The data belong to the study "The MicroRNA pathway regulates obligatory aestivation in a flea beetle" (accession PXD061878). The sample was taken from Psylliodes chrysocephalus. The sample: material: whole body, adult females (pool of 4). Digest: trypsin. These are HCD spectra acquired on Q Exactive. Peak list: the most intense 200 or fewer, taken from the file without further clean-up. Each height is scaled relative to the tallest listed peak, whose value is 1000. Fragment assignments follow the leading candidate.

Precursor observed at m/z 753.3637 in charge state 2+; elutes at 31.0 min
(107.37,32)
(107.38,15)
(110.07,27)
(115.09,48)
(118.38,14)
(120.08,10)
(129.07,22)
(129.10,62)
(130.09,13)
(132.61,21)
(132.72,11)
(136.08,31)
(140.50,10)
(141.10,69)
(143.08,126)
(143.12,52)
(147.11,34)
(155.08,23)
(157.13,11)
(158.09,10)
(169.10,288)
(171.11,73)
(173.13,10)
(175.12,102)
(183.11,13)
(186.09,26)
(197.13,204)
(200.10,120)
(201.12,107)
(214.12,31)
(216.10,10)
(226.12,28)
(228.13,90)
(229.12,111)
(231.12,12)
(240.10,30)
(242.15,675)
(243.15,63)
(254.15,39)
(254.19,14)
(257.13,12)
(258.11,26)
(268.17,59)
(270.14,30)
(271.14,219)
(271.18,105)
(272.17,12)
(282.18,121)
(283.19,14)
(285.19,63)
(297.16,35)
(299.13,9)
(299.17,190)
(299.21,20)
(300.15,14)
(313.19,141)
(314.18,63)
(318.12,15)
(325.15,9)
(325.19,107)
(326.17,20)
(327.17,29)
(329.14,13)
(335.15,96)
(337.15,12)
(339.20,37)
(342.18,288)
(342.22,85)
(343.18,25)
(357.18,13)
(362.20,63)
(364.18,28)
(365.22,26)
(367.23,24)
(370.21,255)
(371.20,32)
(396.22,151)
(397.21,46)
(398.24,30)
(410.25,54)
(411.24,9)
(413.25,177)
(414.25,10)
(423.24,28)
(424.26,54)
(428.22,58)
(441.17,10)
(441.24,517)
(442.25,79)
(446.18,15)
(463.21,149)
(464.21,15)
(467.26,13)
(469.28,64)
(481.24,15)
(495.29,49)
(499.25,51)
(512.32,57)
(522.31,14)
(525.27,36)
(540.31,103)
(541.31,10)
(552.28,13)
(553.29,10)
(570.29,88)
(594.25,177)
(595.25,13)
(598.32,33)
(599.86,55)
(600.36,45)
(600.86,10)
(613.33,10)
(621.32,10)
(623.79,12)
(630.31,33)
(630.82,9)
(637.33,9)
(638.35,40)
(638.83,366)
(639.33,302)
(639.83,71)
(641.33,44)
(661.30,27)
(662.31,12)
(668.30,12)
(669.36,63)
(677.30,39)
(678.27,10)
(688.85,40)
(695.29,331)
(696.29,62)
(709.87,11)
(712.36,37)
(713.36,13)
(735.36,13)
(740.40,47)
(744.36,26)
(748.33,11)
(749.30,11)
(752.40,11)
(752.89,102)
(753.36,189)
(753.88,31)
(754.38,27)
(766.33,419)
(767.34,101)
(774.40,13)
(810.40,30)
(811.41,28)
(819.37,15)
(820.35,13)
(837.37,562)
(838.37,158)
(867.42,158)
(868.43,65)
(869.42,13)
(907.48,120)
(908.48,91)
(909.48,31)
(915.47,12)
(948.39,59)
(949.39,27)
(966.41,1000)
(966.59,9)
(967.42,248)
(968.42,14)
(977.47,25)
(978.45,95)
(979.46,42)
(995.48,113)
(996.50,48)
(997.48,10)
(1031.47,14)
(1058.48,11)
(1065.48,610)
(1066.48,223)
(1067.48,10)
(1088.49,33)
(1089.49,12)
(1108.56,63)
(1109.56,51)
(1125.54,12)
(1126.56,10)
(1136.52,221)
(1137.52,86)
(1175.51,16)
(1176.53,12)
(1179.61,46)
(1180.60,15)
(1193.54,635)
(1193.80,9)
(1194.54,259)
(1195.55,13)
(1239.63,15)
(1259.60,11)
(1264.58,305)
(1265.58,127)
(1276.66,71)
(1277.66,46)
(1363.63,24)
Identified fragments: [(115.09, "a2"), (129.07, "int(AG)"), (143.08, "b2"), (143.12, "int(AV-CO)"), (158.09, "y1-NH3"), (171.11, "int(AV)"), (175.12, "y1"), (200.10, "int(AGA)"), (201.12, "int(VE-CO)"), (228.13, "int(VAG)"), (229.12, "int(VE)"), (242.15, "b3"), (285.19, "a4"), (299.17, "int(AVAG)"), (300.15, "int(AVE)"), (313.19, "b4"), (318.12, "y2-NH3"), (335.15, "y2"), (342.22, "a5"), (357.18, "int(GAVE)"), (370.21, "b5"), (413.25, "a6"), (414.25, "a6 isotope"), (423.24, "b6-H2O"), (441.24, "b6"), (442.25, "b6 isotope"), (446.18, "y3-NH3"), (463.21, "y3"), (464.21, "y3 isotope"), (512.32, "a7"), (522.31, "b7-H2O"), (540.31, "b7"), (541.31, "b7 isotope"), (594.25, "y4"), (595.25, "y4 isotope"), (623.79, "y12-H2O++"), (669.36, "b8"), (678.27, "y5-NH3"), (695.29, "y5"), (696.29, "y5 isotope"), (744.36, "precursor-H2O++"), (748.33, "y6-H2O"), (749.30, "y6-NH3"), (753.36, "precursor++"), (766.33, "y6"), (767.34, "y6 isotope"), (837.37, "y7"), (838.37, "y7 isotope"), (966.41, "y8"), (967.42, "y8 isotope"), (968.42, "y8 2nd isotope"), (1065.48, "y9"), (1066.48, "y9 isotope"), (1067.48, "y9 2nd isotope"), (1136.52, "y10"), (1137.52, "y10 isotope"), (1193.54, "y11"), (1194.54, "y11 isotope"), (1195.55, "y11 2nd isotope"), (1264.58, "y12"), (1265.58, "y12 isotope"), (1363.63, "y13")]
Peptide call: AAVAGAVEAATMQC[Carbamidomethyl]R (near certain)
Elemental formula: C60H104N20O21S2 | Theoretical neutral mass: 1504.7126 Da | Species: Psylliodes chrysocephalus | Observed mass: 1504.713 Da | Order not fixed by the main ion series: none